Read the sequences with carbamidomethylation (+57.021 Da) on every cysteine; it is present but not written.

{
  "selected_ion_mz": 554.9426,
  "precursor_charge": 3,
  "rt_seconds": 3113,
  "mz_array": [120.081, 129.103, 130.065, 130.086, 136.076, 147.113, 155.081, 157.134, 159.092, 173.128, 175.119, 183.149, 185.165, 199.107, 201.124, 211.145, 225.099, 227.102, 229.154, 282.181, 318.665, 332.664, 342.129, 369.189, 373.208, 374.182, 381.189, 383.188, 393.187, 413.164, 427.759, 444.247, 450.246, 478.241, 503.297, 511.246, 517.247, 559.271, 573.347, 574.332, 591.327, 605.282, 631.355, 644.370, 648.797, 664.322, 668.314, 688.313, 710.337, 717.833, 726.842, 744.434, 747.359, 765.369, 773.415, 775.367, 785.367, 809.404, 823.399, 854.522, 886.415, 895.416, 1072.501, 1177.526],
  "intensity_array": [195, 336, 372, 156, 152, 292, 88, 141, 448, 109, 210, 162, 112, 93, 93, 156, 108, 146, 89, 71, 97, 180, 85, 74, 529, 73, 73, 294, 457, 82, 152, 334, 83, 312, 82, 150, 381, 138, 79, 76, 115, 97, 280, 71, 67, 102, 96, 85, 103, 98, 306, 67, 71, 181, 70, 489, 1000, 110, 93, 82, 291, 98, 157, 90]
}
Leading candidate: LPGVSHWTPEDAPEK - 99%
Elemental formula: C75H111N19O24 | Mass error: +0.6 ppm | Intensity explained: 63% | Bond coverage: 12 of 14 | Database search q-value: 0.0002 | Neutral mass: 1661.806 Da
Fragment annotation:
129.10 → y1-H2O
130.09 → y1-NH3
147.11 → y1
155.08 → internal PG
159.09 → immonium W
183.15 → a2
199.11 → internal TP
211.15 → b2
225.10 → internal SH
227.10 → internal PE
342.13 → internal PED
373.21 → y3
381.19 → internal GVSH
393.19 → y7(2+)
413.16 → internal PEDA
444.25 → y4
478.24 → internal PGVSH
517.25 → y14(3+)
559.27 → y5
591.33 → b6
605.28 → y10(2+)
648.80 → y11(2+)
664.32 → internal PGVSHW
688.31 → y6
717.83 → y13-H2O(2+)
726.84 → y13(2+)
775.37 → y14(2+)
785.37 → y7
886.42 → y8
1072.50 → y9

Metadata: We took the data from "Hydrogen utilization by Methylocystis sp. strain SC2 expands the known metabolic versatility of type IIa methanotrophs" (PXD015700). Source species: Methylocystis hydrogenophila. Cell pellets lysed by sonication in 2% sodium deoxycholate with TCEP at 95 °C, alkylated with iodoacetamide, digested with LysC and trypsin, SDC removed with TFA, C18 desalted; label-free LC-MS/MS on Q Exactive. Experimental condition: strain: SC2; material: cells. The proteins were cleaved with trypsin. Mass spectrometer: Q Exactive.